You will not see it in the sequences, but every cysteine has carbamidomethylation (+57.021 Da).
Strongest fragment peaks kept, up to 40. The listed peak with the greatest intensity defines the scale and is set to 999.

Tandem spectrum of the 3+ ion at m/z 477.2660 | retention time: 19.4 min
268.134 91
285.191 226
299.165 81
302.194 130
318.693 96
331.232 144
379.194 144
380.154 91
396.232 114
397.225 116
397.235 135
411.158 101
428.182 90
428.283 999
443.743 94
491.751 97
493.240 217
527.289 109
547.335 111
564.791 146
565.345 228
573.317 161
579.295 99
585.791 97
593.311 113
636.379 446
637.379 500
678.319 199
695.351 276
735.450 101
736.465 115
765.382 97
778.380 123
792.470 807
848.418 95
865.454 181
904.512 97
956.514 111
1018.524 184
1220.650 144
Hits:
  PIGQNQGVAHPLAK (99%)
Theoretical neutral mass: 1428.7837 Da
Precursor mass error: -5.3 ppm
Explained intensity: 56%
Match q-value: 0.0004
Protein match: Acyl-CoA dehydrogenase (CCNA_02413, A0A0H3CC12)
Residues the ladder does not order: P1-Q4, N5-Q6, L12-K14
Fragment annotation: y4 at 428.283; y8 at 792.470; y6 at 636.379; b7 at 695.351; y5 at 565.345; b5-NH3 at 493.240; b7-NH3 at 678.319; b9 at 865.454; y11-NH3++ at 573.317; y3 at 331.232; b4-NH3 at 379.194; b4 at 396.232; y7 at 735.450; y6++ at 318.693; b9-NH3 at 848.418

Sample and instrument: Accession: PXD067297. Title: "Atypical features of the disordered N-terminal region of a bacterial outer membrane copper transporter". The sample is from Caulobacter vibrioides NA1000. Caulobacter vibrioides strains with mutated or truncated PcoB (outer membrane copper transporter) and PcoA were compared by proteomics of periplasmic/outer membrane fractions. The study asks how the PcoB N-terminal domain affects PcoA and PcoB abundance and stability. Conditions of this sample: strain: NA1000; medium: PYE. Proteolysis was carried out with trypsin. Mass spectrometer: timsTOF Pro.